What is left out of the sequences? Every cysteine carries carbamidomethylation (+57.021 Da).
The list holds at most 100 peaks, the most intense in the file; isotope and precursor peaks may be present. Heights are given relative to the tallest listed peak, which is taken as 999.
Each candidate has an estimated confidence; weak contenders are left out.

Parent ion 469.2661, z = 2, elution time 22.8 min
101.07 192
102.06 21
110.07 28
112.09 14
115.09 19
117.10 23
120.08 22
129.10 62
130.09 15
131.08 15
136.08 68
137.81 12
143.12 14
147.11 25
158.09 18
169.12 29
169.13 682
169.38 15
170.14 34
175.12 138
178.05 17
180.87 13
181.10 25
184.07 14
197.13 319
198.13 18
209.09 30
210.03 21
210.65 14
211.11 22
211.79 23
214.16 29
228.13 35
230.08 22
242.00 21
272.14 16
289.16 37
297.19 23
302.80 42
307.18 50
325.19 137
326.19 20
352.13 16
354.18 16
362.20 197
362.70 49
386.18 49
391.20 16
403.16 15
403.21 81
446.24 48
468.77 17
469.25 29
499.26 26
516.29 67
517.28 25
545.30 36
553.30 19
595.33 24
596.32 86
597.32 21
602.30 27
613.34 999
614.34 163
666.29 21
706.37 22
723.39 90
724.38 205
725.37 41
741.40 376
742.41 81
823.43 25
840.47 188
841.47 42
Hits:
1) PVQPLNNR: confident
Error: +3.8 ppm
Explained intensity: 75%
Cleavages seen: 7 of 7
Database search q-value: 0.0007
Observed mass: 936.518 Da
Residues the ladder does not order: none
Assignments: 101.07 [Q immonium] | 112.09 [R-NH3 immonium] | 158.09 [y1-NH3] | 169.13 [a2] | 170.14 [a2 isotope] | 175.12 [y1] | 197.13 [b2] | 198.13 [b2 isotope] | 228.13 [internal-VQ] | 272.14 [y2-NH3] | 289.16 [y2] | 297.19 [a3] | 307.18 [y5++] | 325.19 [b3] | 326.19 [b3 isotope] | 386.18 [y3-NH3] | 403.21 [y3] | 499.26 [y4-NH3] | 516.29 [y4] | 596.32 [y5-NH3] | 597.32 [y5-NH3 isotope] | 613.34 [y5] | 614.34 [y5 isotope] | 724.38 [y6-NH3] | 725.37 [y6-NH3 isotope] | 741.40 [y6] | 742.41 [y6 isotope] | 840.47 [y7] | 841.47 [y7 isotope]

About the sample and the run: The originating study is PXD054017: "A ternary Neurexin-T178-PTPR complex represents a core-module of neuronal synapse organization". Species listed for the study: Mus musculus and Rattus norvegicus. The digestion used trypsin. Fragmentation = HCD.